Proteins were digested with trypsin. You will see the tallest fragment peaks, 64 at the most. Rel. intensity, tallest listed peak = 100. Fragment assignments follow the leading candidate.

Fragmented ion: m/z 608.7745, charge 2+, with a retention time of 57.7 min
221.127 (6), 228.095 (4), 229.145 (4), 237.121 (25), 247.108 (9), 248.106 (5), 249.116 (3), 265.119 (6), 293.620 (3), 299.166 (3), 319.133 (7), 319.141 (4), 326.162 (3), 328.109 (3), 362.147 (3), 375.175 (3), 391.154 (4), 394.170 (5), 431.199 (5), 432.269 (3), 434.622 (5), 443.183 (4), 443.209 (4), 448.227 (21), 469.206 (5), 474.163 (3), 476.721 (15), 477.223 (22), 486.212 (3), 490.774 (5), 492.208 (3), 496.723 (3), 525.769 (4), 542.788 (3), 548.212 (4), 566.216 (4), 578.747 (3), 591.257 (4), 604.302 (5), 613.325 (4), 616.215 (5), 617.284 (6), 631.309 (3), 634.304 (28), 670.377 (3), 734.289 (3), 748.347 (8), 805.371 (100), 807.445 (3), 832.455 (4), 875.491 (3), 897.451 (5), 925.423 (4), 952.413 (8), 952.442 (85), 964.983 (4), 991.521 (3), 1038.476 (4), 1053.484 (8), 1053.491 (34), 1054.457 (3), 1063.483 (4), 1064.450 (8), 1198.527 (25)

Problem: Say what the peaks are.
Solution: 237.121 -> a2, 247.108 -> b2-H2O, 265.119 -> b2, 319.141 -> int FGN, 394.170 -> b3-H2O, 431.199 -> y3-NH3, 448.227 -> y3, 469.206 -> b4, 476.721 -> y7++, 566.216 -> b5-NH3, 617.284 -> y4-NH3, 634.304 -> y4, 748.347 -> y5, 805.371 -> y6, 952.442 -> y7, 1053.491 -> y8

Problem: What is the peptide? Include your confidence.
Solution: YTFGNWWSR
Assignment confidence: secure

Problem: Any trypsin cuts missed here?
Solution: There are none.

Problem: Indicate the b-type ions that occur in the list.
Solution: b2 and b4.